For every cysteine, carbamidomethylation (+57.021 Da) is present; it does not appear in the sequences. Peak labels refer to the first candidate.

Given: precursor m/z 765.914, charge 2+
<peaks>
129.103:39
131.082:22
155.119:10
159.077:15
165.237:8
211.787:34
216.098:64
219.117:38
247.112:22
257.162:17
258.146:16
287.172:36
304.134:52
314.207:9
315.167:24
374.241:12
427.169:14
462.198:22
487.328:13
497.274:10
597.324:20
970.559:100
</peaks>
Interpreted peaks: y3 +VQK = 374.241, y4 +L = 487.328, y9 = 970.559, b2 +SA = 159.077, b3 +G = 216.098, b4 +V = 315.167, b5 +M[Oxidation] = 462.198, y1-H2O = 129.103, y2-H2O = 257.162, y2-NH3 = 258.146, b6-CH4SO = 497.274, a2 = 131.082, a4 = 287.172, internal-VM[Oxidation]-CO = 219.117, internal-VM[Oxidation] = 247.112, internal-GVM[Oxidation] = 304.134, internal-TLV = 314.207, internal-PDVATL = 597.324
Hits:
- SAGVM[Oxidation]VPDVATLVQK (very strong)
Chemical formula: C66H115N17O22S
Monoisotopic mass: 1529.8123 Da
Share of listed intensity explained: 89%
Cleavages seen: 7 of 14
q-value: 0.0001
Neutral mass: 1529.813 Da

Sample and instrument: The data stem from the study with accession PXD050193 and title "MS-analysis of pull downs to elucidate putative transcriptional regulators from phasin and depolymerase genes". Sample organism: Cupriavidus necator H16. Conditions of this sample: strain: Re2058/pCB113 (derived from H16); material: promoter pull-down eluate from crude protein extract; medium: mineral salts medium with canola oil and urea; treatment: promoter DNA pull-down. Proteins were digested with trypsin. Run on Q Exactive HF. Fragment peaks have been charge-reduced to 1+ wherever their charge could be determined.